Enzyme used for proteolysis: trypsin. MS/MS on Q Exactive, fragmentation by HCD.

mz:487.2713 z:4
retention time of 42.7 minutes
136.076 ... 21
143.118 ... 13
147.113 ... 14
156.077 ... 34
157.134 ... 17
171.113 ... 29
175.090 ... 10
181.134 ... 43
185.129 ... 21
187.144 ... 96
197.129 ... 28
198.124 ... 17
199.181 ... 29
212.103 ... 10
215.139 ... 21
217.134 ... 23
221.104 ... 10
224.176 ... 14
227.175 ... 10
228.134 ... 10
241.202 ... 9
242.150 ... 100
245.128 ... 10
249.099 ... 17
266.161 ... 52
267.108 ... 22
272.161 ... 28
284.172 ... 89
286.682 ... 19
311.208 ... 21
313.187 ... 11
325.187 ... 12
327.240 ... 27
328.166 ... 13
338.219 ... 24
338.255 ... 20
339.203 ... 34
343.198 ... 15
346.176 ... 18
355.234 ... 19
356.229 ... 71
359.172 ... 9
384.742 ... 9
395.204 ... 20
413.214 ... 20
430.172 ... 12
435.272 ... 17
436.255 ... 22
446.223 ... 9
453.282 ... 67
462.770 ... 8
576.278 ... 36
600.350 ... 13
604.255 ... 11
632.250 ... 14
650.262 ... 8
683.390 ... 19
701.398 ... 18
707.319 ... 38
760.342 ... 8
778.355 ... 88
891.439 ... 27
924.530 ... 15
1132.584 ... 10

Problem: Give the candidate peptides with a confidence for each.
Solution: KLNPFTLGALIAMYEHK
Chance of being right: 99%

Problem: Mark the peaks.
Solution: 136.076 -> imm(Y); 143.118 -> internal-LG-CO; 147.113 -> y1; 157.134 -> internal-AL-CO; 171.113 -> internal-LG; 185.129 -> internal-AL; 187.144 -> internal-TL-CO; 197.129 -> internal-TL-H2O; 199.181 -> internal-LI-CO; 212.103 -> internal-NP; 215.139 -> internal-TL; 217.134 -> internal-PF-CO; 224.176 -> b2-H2O; 227.175 -> internal-LI; 228.134 -> internal-LN; 242.150 -> internal-LGA; 245.128 -> internal-PF; 249.099 -> internal-EH-H2O; 266.161 -> y2-H2O; 267.108 -> internal-EH; 272.161 -> internal-TLG; 284.172 -> y2; 325.187 -> internal-LNP; 328.166 -> internal-PFT-H2O; 338.219 -> b3-H2O; 339.203 -> b3-NH3; 343.198 -> internal-TLGA; 346.176 -> internal-PFT; 355.234 -> internal-LGAL; 356.229 -> b3; 359.172 -> internal-NPF; 395.204 -> y3-H2O; 413.214 -> y3; 430.172 -> internal-YEH; 435.272 -> b4-H2O; 436.255 -> b8++; 446.223 -> y7++; 453.282 -> b4; 462.770 -> b9-H2O++; 576.278 -> y4; 600.350 -> b5; 683.390 -> b6-H2O; 701.398 -> b6; 707.319 -> y5; 760.342 -> y6-H2O; 778.355 -> y6; 891.439 -> y7; 924.530 -> b9-H2O; 1132.584 -> y10